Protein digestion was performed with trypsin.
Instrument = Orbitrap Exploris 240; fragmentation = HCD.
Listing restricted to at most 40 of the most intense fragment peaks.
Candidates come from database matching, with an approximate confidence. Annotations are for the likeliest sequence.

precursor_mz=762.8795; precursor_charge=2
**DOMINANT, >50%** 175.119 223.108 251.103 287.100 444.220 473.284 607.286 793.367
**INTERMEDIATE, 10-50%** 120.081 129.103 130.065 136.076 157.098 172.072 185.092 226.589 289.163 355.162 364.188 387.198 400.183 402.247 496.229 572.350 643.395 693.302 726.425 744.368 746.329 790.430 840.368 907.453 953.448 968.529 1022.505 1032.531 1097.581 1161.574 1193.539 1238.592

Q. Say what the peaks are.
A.
  136.08 immonium Y
  175.12 y(1)
  223.11 a(2)
  251.10 b(2)
  289.16 y(3)
  364.19 b(3)
  402.25 y(4)
  473.28 y(5)
  572.35 y(6)
  643.40 y(7)
  726.43 y(8)-64
  790.43 y(8)
  968.53 y(10)-64
  1032.53 y(10)
  1161.57 y(11)

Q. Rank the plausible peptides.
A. SYLENQM(+15.99)AVALGGR, 99%

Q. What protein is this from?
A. ATP-dependent zinc metalloprotease FTSH 5, chloroplastic (FTSH5, Q9FH02), residues 561 to 574; it is shared, with other genes numbering 5.

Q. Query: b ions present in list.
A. b2 and b3.

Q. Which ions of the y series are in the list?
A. y1, y3, y4, y5, y6, y7, y8, y10 and y11.

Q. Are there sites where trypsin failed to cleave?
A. There are none.